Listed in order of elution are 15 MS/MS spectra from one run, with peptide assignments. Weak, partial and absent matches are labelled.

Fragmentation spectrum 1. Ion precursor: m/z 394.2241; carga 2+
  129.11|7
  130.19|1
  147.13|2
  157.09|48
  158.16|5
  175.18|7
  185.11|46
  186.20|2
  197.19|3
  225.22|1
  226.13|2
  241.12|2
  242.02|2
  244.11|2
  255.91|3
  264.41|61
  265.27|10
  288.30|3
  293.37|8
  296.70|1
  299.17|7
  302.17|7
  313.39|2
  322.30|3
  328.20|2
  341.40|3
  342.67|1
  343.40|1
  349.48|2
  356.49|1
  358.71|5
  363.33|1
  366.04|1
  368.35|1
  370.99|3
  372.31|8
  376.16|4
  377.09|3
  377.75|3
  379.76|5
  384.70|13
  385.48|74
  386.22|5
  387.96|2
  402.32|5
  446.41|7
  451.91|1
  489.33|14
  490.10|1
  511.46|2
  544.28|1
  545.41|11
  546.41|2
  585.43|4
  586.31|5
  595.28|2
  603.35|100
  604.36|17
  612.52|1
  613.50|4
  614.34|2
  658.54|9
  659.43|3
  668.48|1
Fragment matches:
175.18: y1
288.30: y2
402.32: y3
489.33: y4
603.35: y5
302.17: y5^2
358.71: y6^2
185.11: b2
299.17: b3
386.22: b4
613.50: b6
586.31: y5-NH3
157.09: a2
385.48: precursor-H2O^2
604.36: y5 M+1
614.34: b6 M+1
Match: AINSNIR, 95%
Mass error: -1.5 ppm
Backbone bonds with an ion: 6 of 6

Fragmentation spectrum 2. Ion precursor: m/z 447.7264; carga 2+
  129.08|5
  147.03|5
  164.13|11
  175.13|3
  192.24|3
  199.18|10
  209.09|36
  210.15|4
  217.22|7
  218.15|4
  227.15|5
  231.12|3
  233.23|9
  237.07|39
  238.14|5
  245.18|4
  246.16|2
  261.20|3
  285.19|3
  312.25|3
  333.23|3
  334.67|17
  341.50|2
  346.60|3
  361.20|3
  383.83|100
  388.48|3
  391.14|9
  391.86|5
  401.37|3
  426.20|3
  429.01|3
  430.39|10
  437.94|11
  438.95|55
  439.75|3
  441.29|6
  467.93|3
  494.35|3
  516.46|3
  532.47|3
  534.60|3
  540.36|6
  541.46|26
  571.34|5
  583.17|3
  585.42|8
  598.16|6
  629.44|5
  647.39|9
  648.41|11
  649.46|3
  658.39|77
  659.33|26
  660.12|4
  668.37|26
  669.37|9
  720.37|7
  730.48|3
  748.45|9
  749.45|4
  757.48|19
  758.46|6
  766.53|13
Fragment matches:
571.34: y5
658.39: y6
757.48: y7
237.07: b2
585.42: b6
748.45: b7
730.48: b7-H2O
209.09: a2
720.37: a7
438.95: precursor-H2O^2
659.33: y6 M+1
749.45: b7 M+1
758.46: y7 M+1
Match: HVSGFGYK, 70%

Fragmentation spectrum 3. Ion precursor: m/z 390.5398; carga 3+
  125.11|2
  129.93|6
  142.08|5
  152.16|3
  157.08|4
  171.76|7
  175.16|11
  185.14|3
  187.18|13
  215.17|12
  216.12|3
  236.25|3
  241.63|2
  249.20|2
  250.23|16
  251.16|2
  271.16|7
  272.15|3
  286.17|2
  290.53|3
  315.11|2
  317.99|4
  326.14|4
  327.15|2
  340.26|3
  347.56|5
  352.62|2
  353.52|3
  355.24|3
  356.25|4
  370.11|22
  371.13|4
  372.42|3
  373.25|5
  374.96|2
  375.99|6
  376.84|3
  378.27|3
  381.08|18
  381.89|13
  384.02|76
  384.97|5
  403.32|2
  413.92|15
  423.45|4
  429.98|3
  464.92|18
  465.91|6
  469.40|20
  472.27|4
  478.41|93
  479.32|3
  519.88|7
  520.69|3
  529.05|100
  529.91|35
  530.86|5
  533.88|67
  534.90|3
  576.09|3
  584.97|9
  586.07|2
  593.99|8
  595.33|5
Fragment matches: nothing assigned
Match: no peptide assigned

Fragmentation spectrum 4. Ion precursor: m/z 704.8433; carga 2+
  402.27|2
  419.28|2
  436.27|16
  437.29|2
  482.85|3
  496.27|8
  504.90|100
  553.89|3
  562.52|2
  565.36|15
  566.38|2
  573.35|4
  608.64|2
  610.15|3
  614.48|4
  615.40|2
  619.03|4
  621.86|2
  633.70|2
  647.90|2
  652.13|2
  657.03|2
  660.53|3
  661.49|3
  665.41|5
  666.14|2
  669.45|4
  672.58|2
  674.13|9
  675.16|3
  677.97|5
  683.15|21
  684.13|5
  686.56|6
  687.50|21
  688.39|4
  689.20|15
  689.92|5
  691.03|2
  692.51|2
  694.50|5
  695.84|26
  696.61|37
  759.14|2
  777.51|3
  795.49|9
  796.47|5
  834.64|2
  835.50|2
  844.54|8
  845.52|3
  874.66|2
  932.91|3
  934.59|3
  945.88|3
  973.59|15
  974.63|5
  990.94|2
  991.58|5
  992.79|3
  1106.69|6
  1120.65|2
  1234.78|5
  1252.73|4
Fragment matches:
436.27: y3
565.36: y4
694.50: y5
795.49: y6
504.90: y8^2
619.03: y10^2
669.45: y11^2
614.48: b6
844.54: b8
973.59: b9
1120.65: b10
1234.78: b11
419.28: y3-NH3
777.51: y6-H2O
934.59: y7-NH3
991.58: y8-NH3
1106.69: y9-NH3
687.50: a7
695.84: precursor-H2O^2
437.29: y3 M+1
566.38: y4 M+1
615.40: b6 M+1
796.47: y6 M+1
845.52: b8 M+1
974.63: b9 M+1
Match: ATLDGRTEEFNR, 99%
Mass error: -1.6 ppm
Backbone bonds with an ion: 9 of 11

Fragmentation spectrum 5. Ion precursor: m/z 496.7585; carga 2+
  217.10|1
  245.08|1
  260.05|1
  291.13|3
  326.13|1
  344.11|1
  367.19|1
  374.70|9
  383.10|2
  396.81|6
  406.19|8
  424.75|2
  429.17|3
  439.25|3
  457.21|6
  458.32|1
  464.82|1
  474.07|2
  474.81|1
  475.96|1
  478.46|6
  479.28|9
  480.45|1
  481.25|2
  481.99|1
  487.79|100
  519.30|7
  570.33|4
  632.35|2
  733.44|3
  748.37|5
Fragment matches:
291.13: y3
406.19: y4
519.30: y5
733.44: y7
457.21: b4-NH3
570.33: b5-NH3
487.79: precursor-H2O^2
458.32: b4-NH3 M+1
Match: QMTLLDSGK, 85%
Mass error: +1.6 ppm
Backbone bonds with an ion: 4 of 8

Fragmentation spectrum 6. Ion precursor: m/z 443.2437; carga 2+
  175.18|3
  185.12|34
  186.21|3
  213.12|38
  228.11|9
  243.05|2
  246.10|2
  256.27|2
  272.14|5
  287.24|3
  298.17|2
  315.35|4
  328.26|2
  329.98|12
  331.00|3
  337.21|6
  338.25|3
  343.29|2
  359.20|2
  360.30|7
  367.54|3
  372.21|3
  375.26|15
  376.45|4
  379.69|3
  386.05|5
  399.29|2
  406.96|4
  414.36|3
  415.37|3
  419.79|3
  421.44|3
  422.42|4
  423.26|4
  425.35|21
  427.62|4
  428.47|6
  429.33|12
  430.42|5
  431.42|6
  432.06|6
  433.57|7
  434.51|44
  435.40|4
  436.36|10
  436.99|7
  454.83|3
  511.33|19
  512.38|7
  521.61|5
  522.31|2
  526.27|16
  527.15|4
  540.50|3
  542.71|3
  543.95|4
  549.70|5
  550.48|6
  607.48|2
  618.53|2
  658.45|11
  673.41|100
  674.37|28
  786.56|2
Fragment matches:
175.18: y1
526.27: y4
673.41: y5
786.56: y6
213.12: b2
360.30: b3
429.33: b4-H2O
185.12: a2
434.51: precursor-H2O^2
527.15: y4 M+1
674.37: y5 M+1
Match: VLFSTYR, 70%

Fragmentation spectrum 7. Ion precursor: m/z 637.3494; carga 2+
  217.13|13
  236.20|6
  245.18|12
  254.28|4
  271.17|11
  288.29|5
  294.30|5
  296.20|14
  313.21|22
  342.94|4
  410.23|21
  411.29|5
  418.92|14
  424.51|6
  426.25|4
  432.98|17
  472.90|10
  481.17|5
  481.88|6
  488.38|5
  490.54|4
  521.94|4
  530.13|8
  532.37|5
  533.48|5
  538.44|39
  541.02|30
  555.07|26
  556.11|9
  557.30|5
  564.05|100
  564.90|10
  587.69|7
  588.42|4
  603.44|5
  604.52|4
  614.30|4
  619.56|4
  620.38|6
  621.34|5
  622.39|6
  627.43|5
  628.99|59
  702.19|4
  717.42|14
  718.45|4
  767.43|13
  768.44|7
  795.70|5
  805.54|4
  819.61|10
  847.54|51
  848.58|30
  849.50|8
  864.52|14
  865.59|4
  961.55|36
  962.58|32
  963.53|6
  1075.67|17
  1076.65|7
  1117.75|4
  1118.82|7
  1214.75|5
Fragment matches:
767.43: y6
961.55: y8
1117.75: y9
432.98: b7^2
555.07: b9^2
296.20: b2-NH3
847.54: b7-NH3
313.21: y2 or b2
410.23: y3 or b3
864.52: b7 or y7
768.44: y6 M+1
848.58: b7-NH3 M+1
Match: RRPPPPYPFF, 65%

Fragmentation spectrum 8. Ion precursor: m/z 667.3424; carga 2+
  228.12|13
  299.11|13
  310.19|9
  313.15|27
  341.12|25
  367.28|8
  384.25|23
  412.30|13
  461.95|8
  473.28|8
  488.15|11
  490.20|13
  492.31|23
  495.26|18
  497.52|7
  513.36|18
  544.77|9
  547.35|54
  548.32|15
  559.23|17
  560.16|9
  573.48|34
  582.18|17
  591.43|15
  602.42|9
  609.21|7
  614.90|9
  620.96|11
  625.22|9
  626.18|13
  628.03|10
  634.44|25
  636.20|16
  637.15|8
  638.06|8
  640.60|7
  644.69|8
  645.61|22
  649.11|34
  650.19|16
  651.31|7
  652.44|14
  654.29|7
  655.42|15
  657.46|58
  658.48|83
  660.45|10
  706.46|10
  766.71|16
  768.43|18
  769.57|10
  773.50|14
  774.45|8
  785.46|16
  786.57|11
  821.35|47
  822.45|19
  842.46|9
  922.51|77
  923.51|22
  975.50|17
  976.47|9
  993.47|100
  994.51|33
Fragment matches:
559.23: y5
706.46: y6
821.35: y7
922.51: y8
461.95: y8^2
299.11: b3
412.30: b4
513.36: b5
228.12: y2-H2O
495.26: b5-H2O
384.25: a4
658.48: precursor-H2O^2
560.16: y5 M+1
822.45: y7 M+1
923.51: y8 M+1
Match: NALLTDM(+15.99)IAEAR, 65%

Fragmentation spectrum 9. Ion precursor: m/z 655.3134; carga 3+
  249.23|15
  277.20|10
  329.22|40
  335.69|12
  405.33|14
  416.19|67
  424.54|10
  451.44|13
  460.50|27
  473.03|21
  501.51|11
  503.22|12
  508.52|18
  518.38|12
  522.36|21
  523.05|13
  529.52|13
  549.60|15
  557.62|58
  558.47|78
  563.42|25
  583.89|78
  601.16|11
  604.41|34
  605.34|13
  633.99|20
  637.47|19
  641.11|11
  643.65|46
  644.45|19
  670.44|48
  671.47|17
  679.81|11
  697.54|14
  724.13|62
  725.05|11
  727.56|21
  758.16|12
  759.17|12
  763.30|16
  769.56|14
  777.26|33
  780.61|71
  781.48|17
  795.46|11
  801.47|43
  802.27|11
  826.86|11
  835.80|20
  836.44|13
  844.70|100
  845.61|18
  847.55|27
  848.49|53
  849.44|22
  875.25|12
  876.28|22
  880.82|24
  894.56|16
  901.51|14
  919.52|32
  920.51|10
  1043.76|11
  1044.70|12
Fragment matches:
670.44: y5
335.69: y5^2
769.56: y6
643.65: y11^2
724.13: y12^2
780.61: y13^2
844.70: y14^2
277.20: b2
405.33: b3
518.38: b4
249.23: a2
671.47: y5 M+1
Match: YLQLC(+57.02)SDTDVVPHNFR, 90%
Mass error: -3.8 ppm
Backbone bonds with an ion: 6 of 15

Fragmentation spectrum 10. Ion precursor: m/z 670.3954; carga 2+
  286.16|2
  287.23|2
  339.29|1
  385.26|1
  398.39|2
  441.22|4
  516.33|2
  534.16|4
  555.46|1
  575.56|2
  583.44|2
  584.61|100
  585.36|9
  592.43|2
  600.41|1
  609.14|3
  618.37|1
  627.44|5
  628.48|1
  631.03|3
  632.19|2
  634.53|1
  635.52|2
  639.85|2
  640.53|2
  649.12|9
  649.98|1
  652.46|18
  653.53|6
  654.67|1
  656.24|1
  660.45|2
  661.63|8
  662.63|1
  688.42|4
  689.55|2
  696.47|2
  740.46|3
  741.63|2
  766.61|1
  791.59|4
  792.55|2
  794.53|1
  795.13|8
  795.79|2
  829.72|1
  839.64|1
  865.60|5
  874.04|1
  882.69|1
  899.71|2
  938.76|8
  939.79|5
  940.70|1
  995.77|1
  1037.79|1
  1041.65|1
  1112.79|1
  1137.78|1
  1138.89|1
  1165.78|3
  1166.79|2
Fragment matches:
652.46: y6
584.61: y10^2
688.42: b6
1165.78: b11
583.44: b11^2
441.22: y4-NH3
791.59: y7-NH3
938.76: y8-NH3
865.60: b8-NH3
661.63: precursor-H2O^2
653.53: y6 M+1
689.55: b6 M+1
792.55: y7-NH3 M+1
939.79: y8-NH3 M+1
1166.79: b11 M+1
Match: GDLVFRPPLGIR, 95%
Mass error: -0.7 ppm
Backbone bonds with an ion: 3 of 11

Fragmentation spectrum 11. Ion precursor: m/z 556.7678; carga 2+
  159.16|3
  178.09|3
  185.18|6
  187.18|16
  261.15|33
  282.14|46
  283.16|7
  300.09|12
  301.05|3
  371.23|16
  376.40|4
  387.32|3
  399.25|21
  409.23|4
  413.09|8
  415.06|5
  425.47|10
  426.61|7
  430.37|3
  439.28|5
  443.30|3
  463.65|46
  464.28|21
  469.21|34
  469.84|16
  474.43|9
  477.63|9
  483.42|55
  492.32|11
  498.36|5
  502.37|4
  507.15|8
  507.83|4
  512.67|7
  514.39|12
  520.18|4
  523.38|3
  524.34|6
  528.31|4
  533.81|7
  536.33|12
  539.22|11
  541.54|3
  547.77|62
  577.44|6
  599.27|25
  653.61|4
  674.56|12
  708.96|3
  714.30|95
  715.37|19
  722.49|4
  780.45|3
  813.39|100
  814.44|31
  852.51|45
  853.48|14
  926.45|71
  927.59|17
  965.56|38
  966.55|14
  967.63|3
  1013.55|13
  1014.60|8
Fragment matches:
813.39: y6
926.45: y7
463.65: y7^2
187.18: b2
300.09: b3
722.49: b6
282.14: b3-H2O
159.16: a2
547.77: precursor-H2O^2
814.44: y6 M+1
927.59: y7 M+1
Match: DAIYKMEDK, 35%

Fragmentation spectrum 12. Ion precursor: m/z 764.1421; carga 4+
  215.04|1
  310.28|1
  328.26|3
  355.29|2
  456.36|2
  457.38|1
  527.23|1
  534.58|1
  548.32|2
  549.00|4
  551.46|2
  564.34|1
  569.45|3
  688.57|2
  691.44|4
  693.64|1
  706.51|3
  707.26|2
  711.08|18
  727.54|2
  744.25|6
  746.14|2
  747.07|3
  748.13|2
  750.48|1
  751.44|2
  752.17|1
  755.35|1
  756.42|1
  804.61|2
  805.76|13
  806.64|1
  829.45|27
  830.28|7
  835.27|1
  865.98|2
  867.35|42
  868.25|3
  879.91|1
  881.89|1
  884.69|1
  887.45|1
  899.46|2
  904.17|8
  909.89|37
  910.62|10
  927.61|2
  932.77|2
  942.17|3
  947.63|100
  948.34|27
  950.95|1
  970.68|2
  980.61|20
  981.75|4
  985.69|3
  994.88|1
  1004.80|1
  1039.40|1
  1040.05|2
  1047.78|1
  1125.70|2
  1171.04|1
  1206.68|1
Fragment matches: nothing assigned
Match: no peptide assigned

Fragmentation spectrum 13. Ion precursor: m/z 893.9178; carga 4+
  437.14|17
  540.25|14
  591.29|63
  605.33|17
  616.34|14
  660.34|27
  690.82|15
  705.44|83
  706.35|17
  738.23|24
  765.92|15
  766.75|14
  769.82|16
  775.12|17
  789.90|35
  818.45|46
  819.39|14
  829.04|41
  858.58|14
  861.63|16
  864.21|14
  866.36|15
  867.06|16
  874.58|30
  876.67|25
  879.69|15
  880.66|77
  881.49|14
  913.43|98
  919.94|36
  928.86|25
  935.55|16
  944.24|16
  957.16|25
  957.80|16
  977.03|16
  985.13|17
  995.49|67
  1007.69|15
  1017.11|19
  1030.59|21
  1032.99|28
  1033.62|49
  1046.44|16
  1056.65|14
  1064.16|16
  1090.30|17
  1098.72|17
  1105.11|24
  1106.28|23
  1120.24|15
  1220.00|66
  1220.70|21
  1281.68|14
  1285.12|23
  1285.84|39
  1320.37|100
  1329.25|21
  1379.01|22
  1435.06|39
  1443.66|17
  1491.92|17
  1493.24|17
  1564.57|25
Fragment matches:
437.14: y3
591.29: y5
705.44: y6
818.45: y7
765.92: y19^3
1320.37: y22^2
880.66: y22^3
605.33: b5
928.86: b15^2
985.13: b16^2
789.90: b19^3
1220.00: b20^2
1285.12: b21^2
1435.06: b24^2
957.16: b24^3
1491.92: b25^2
1046.44: b27^3
1030.59: b9-H2O
706.35: y6 M+1
819.39: y7 M+1
Match: KVYDVLSENDDMFIWLC(+57.02)HTAMSVLNPGDM(+15.99)R, 80%

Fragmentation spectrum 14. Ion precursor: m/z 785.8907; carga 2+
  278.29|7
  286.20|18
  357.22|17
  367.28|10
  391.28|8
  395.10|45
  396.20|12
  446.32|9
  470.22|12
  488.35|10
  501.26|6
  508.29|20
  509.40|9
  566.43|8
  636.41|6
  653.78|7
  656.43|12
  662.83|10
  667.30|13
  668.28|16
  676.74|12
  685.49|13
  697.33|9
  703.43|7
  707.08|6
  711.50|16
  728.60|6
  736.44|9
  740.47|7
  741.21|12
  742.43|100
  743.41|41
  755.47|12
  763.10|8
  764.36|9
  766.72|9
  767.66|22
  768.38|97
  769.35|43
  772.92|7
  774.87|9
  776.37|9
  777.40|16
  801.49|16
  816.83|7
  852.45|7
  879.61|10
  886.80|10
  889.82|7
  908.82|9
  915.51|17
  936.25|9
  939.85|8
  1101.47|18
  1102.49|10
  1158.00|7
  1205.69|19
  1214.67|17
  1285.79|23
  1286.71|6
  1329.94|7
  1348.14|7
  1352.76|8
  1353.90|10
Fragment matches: nothing assigned
Match: unassigned

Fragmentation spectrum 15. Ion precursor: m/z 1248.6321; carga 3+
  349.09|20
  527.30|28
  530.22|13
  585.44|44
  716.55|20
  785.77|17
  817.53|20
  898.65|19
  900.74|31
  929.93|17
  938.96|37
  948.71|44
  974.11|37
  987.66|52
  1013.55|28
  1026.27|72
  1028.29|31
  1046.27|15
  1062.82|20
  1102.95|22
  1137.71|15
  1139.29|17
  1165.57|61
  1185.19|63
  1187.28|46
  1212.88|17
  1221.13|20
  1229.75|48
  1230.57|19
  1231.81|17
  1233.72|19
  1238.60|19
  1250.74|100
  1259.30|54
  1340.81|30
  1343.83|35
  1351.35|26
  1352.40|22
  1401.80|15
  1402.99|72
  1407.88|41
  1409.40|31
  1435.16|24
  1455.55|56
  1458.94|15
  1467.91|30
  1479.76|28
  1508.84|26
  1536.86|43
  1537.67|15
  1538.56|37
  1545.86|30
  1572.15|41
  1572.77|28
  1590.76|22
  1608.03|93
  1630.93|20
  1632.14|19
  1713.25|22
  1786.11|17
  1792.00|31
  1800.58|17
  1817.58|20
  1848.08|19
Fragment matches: nothing assigned
Match: none found

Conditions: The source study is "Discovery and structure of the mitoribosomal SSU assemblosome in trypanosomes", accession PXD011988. organism=Trypanosoma brucei brucei TREU927. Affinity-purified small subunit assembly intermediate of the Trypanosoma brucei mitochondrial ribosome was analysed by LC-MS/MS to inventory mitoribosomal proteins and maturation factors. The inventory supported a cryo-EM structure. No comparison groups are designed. Cleavage enzyme: trypsin. Instrument | LTQ Orbitrap Elite. Fragment m/z values are accurate only to about 0.5.